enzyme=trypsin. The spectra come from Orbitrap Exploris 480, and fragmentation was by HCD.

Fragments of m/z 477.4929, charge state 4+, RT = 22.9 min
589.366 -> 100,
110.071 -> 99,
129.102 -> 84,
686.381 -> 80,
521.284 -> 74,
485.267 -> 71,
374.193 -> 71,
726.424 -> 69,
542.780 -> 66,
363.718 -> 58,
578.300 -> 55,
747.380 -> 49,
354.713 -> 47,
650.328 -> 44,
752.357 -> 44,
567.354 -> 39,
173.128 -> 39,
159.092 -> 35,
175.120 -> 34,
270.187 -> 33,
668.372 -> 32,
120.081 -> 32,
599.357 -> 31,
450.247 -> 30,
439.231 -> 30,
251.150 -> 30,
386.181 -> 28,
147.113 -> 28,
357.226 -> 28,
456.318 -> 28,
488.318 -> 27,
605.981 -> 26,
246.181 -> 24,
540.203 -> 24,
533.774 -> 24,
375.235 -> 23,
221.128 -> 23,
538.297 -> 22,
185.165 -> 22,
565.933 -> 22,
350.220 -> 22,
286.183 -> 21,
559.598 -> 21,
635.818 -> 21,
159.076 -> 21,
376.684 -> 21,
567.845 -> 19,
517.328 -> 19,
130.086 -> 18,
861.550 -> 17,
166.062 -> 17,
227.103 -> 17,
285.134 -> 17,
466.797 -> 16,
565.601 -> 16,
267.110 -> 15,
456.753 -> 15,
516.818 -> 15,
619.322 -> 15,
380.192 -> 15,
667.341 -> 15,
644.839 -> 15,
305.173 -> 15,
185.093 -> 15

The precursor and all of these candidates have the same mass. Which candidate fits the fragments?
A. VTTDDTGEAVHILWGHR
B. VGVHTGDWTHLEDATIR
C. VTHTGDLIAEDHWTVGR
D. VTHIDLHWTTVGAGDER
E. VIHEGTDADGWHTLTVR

Candidate E. The matched b and y ions number 2 for A, 1 for B, 2 for C, 1 for D and 15 for E.

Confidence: 0.99
Peak annotations: y5 589.37, imm H 110.07, y8(2+) 485.27, y6 726.42, y9(2+) 542.78, y6(2+) 363.72, y10(2+) 578.30, y6-H2O(2+) 354.71, b7 752.36, imm W 159.09, y1 175.12, internal IH 251.15, y3-H2O 357.23, y4 488.32, y9-H2O(2+) 533.77, y3 375.24, a2 185.17, y15(3+) iso1 565.93, b3 350.22, y5-H2O(2+) 286.18, y11(2+) 635.82, internal GT 159.08, b7(2+) 376.68, y15(3+) 565.60, internal HE 267.11, y7(2+) 456.75, b6-H2O 619.32, internal IHE 380.19
Likely co-fragmented peptide: SIREISPEAFQR/3 at m/z 478.26, with y3 450.25, y4 521.28, y5 650.33, b6 686.38, y6 747.38